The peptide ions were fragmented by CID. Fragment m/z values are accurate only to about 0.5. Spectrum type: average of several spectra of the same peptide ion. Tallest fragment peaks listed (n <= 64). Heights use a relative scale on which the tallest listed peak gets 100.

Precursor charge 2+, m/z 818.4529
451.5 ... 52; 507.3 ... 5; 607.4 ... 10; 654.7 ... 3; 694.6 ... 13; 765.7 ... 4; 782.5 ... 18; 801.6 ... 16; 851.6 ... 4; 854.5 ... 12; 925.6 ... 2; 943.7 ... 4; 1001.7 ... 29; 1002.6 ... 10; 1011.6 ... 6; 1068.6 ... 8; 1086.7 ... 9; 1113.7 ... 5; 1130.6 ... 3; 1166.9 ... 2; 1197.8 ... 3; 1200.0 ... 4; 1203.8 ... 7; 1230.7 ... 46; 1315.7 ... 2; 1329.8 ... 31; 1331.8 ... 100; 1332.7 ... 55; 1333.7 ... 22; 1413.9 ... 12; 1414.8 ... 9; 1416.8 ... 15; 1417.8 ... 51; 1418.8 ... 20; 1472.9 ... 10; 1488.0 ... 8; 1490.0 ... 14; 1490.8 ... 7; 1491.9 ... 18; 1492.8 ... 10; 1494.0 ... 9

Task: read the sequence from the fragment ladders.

Given a precursor m/z of 818.4529 and a charge of 2+, the neutral mass equals 1634.891 Da.

y ions: C-terminus first, starting mass water plus a proton (19.018):
y1 451.5: +432.5 = K(+304.21)
y(n) 694.6: +243.1 = a gap that could be D + Q, or E + N, or G + W, or R + S
y(n) 854.5: +159.9 = a gap that could be C + G
y(n) 1001.7: +147.2 = F
y(n) 1230.7: +229.0 = a gap that could be D + N, or Q + T
End of the y ladder to MH+: 405.2 = T with the terminal +304.21

The b series is read from the N-terminus and starts from a proton (1.007):
b2 507.3: +506.3 = a gap that could be A + M, or C + V, or D + S, or T + T, after taking off the terminal +304.21
b4 782.5: +275.2 = a gap that could be F + Q, or M(+15.99) + Q
b(n) 1086.7: +304.2 = an open gap
Delta (MH+ - H2O - last b): 531.2 = a gap that could be K(+304.21) + V

b 507.3 plus y 1230.7 differs from the neutral mass plus two protons by 101.1 = T
b 507.3 plus y 1001.7 differs from the neutral mass plus two protons by 127.9 = Q
b 1086.7 plus y 694.6 differs from the neutral mass plus two protons by 144.4 = a gap that could be G + S
b 1086.7 plus y 451.5 differs from the neutral mass plus two protons by 98.7 = V

Result: (+304.21)-TTQF[159.9][144.4]VK(+304.21), incomplete where a mass is shown.

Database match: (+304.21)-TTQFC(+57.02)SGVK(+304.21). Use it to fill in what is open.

159.9: C(+57.02), 160.031 by calculation
144.4: SG, 144.053 by calculation
The whole peptide comes to 1634.891 Da, against 1634.891 measured.

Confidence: almost certain, 99%
Marked peaks: 451.5 [y1]; 507.3 [b2]; 607.4 [y3 or a3]; 694.6 [y4]; 765.7 [b4-NH3]; 782.5 [b4]; 854.5 [y5]; 925.6 [b5-NH3]; 1001.7 [y6]; 1002.6 [y6 iso1]; 1011.6 [b6-H2O]; 1068.6 [b7-H2O]; 1086.7 [b7]; 1230.7 [y8]